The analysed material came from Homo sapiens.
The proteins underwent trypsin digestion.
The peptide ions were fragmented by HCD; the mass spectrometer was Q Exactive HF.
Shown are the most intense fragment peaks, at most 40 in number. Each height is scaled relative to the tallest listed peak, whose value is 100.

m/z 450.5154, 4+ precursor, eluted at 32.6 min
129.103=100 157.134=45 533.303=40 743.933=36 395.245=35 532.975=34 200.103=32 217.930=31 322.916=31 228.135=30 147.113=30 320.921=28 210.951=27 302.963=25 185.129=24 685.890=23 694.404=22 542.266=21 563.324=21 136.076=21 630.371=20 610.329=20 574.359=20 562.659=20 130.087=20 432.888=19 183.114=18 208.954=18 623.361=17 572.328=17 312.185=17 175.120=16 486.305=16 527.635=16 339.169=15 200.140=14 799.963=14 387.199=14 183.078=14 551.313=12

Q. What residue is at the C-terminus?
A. It is lysine (K).

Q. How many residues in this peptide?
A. Number of residues: 16.

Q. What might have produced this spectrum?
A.
1) LAQVQVQKDSKEAVKK | 99%

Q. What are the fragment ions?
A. 129.10 (y_1-H2O); 157.13 (a_2); 743.93 (y_13++); 395.25 (y_7++); 147.11 (y_1); 185.13 (b_2); 685.89 (y_12-NH3++); 694.40 (y_12++); 630.37 (y_11++); 574.36 (y_5); 562.66 (y_15+++); 130.09 (y_1-NH3); 572.33 (y_10-NH3++)

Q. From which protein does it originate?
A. Exosome complex component 10 (EXOSC10, Q01780), residues 726 to 741.

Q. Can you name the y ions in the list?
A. y1, y5, y7, y11, y12, y13 and y15.

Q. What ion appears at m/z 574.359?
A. It is y_5 at m/z 574.359: the last 5 residues (EAVKK), charge 1+.

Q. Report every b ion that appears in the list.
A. b2.